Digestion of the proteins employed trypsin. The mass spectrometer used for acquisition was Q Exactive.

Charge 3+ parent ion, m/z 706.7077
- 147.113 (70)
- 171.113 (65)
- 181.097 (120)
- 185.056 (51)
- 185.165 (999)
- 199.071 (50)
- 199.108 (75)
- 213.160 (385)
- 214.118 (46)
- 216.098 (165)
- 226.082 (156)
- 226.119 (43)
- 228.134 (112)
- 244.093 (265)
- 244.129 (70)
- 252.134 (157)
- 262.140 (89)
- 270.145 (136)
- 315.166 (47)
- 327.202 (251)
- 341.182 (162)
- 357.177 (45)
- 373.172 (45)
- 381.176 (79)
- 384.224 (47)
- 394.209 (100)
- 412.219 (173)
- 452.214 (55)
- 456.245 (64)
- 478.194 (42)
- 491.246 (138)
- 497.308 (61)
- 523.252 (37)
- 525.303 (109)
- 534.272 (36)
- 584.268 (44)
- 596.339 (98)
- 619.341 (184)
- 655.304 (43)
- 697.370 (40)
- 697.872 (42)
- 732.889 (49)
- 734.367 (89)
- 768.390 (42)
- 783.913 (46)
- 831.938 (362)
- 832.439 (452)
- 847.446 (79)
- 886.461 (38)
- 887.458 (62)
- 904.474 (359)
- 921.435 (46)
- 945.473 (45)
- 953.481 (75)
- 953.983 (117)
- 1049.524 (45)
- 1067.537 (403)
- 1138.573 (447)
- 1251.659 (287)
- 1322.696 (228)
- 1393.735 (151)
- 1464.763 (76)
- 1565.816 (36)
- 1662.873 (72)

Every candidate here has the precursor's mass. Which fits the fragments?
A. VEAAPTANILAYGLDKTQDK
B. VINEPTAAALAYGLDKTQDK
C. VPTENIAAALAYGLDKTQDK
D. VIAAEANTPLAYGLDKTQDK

B, that is, VINEPTAAALAYGLDKTQDK.

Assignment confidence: near certain
Peak assignments: 147.11 -> y1+; 262.14 -> y2+; 491.25 -> y4+; 619.34 -> y5+; 734.37 -> y6+; 847.45 -> y7+; 904.47 -> y8+; 1067.54 -> y9+; 534.27 -> y9++; 1138.57 -> y10+; 1251.66 -> y11+; 1322.70 -> y12+; 1393.74 -> y13+; 697.37 -> y13++; 1464.76 -> y14+; 732.89 -> y14++; 1565.82 -> y15+; 1662.87 -> y16+; 831.94 -> y16++; 953.48 -> y18++; 213.16 -> b2+; 327.20 -> b3+; 456.25 -> b4+; 244.13 -> y2-H2O+; 373.17 -> y3-NH3+; 886.46 -> y8-H2O+; 1049.52 -> y9-H2O+; 185.17 -> a2+; 171.11 -> int. GL; 181.10 -> int. PT-H2O; 199.11 -> int. PT; 214.12 -> int. AAA; 216.10 -> int. NE-CO; 226.08 -> int. NE-H2O; 228.13 -> int. IN; 244.09 -> int. NE; 252.13 -> int. PTA-H2O; 270.15 -> int. PTA; 315.17 -> int. TAAA; 341.18 -> int. PTAA; 357.18 -> int. INE; 412.22 -> int. PTAAA; 525.30 -> int. PTAAAL; 697.87 -> y13++ M+1; 832.44 -> y16++ M+1; 953.98 -> y18++ M+1